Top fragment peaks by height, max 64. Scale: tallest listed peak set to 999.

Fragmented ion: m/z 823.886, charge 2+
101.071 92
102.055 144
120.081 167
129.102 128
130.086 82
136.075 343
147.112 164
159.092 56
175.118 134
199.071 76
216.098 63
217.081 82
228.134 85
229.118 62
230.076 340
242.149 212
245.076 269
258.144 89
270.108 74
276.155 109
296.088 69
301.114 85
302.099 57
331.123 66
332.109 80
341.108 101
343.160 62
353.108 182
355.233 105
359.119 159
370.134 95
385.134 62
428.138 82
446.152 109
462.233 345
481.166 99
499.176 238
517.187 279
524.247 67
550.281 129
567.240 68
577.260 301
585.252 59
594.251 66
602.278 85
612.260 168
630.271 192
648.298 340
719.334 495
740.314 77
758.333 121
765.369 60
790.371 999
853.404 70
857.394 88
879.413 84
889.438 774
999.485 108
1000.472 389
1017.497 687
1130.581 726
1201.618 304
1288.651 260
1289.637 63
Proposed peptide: GGDESALQVAAADWEK
Confidence: 0.99
Competing matches: nothing close
Calculated monoisotopic mass: 1645.7584 Da | Backbone bonds with an ion: 13 of 15 | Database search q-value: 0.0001 | Measured neutral mass: 1645.757 Da | Residues whose order the peaks leave open: G1-D3
Explained peaks: immonium Q 101.071 | immonium E 102.055 | y1-H2O 129.102 | y1-NH3 130.086 | y1 147.112 | immonium W 159.092 | internal-ES-H2O 199.071 | internal-ES 217.081 | internal-QV 228.134 | b3 230.076 | internal-LQ 242.149 | internal-DE 245.076 | y2-H2O 258.144 | y2 276.155 | internal-GDE 302.099 | a4 331.123 | internal-DES 332.109 | b4-H2O 341.108 | b4 359.119 | b5-H2O 428.138 | b5 446.152 | y3 462.233 | b6-H2O 499.176 | b6 517.187 | y4 577.260 | a7 602.278 | b7-H2O 612.260 | b7 630.271 | y5 648.298 | y6 719.334 | b8-H2O 740.314 | b8 758.333 | y7 790.371 | b9 857.394 | y8 889.438 | y9-NH3 1000.472 | y9 1017.497 | y10 1130.581 | y11 1201.618 | y12 1288.651

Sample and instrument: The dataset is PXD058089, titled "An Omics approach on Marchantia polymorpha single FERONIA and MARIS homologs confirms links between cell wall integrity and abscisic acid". The material is from Marchantia polymorpha. Proteolysis was carried out with trypsin. Setup: Q Exactive Plus, HCD.